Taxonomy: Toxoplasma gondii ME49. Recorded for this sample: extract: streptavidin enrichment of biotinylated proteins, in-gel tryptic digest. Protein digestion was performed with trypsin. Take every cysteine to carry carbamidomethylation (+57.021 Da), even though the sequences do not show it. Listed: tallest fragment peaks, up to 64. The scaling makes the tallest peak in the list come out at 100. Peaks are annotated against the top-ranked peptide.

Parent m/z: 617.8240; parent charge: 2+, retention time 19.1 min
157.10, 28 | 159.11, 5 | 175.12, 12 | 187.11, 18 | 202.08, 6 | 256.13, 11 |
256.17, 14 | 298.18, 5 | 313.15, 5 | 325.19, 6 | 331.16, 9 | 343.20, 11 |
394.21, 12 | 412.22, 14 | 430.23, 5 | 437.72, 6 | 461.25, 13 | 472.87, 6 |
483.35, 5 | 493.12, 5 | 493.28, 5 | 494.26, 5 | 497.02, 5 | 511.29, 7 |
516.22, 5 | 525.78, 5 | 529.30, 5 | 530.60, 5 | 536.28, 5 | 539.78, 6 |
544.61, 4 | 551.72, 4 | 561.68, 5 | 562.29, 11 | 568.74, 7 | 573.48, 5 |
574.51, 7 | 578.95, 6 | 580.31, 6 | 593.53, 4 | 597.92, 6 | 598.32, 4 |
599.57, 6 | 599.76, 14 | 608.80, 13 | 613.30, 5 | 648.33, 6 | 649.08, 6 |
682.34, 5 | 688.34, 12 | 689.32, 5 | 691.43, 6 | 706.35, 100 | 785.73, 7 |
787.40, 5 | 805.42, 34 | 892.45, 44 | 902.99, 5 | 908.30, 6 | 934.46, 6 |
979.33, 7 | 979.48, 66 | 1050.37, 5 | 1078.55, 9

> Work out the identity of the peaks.
175.12 [y1 +R], 461.25 [y4 +ATN], 562.29 [y5 +T], 706.35 [y7 +SG], 805.42 [y8 +V], 892.45 [y9 +S], 979.48 [y10 +S], 1078.55 [y11 +V], 539.78 [y11++], 157.10 [b2 +GV], 256.17 [b3 +V], 343.20 [b4 +S], 430.23 [b5 +S], 529.30 [b6 +V], 688.34 [y7-H2O], 689.32 [y7-NH3], 787.40 [y8-H2O], 394.21 [y8-H2O++], 437.72 [y9-H2O++], 580.31 [y12-H2O++], 325.19 [b4-H2O], 412.22 [b5-H2O], 511.29 [b6-H2O], 598.32 [b7-H2O], 159.11 [int. VS-CO], 187.11 [int. VS], 331.16 [int. SVSG]

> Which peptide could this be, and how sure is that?
1) GVVSSVSGTATNR, 99%

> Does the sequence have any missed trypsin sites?
None present.

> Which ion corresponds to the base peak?
m/z: 706.35 | Ion: y7 | Description: the last 7 residues (SGTATNR), charge 1+

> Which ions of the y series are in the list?
y1, y4, y5, y7, y8, y9, y10 and y11.

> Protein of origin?
Uncharacterized protein (TGME49_297340, S8F8B7), residues 509 to 521.